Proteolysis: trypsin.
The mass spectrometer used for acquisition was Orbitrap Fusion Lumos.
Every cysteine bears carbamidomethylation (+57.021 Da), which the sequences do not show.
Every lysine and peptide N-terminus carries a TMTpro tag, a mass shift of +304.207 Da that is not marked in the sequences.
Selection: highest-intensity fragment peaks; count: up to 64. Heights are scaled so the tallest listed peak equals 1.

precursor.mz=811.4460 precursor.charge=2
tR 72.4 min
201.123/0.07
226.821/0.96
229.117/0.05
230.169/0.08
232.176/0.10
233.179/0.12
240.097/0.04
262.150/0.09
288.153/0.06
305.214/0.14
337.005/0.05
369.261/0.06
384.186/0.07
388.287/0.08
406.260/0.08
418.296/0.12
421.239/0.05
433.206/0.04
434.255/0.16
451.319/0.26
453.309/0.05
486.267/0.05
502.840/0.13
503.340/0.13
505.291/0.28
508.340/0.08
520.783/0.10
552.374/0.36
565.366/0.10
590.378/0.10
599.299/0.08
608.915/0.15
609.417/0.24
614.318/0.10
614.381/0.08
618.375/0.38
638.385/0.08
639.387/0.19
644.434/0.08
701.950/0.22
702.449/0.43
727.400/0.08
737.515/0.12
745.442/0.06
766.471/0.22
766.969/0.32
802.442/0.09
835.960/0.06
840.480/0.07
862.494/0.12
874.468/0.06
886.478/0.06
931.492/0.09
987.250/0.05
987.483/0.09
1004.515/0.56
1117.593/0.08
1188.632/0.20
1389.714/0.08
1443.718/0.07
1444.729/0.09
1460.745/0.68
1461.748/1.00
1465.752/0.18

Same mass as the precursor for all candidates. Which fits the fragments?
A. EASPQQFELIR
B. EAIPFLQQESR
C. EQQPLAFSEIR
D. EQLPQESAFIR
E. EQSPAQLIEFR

Chosen: B (EAIPFLQQESR). Totals of matched b and y ions: 4 for A, 8 for B, 2 for C, 2 for D and 2 for E.

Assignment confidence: 98%
Ion assignments: 262.150: y2; 305.214: tag ion; 406.260: a1; 434.255: b1; 486.267: internal PFLQ; 505.291: b2; 590.378: a3; 618.375: b3; 802.442: precursor-H2O(2+); 862.494: b5; 987.483: y8-NH3; 1004.515: y8; 1117.593: y9; 1188.632: y10
Further peaks fit a co-eluting peptide: HGDIFGHEFMGEVVETGKDVK (4+), giving 451.319: y1; 614.318: b3; 727.400: b4; 874.468: b5; 931.492: b6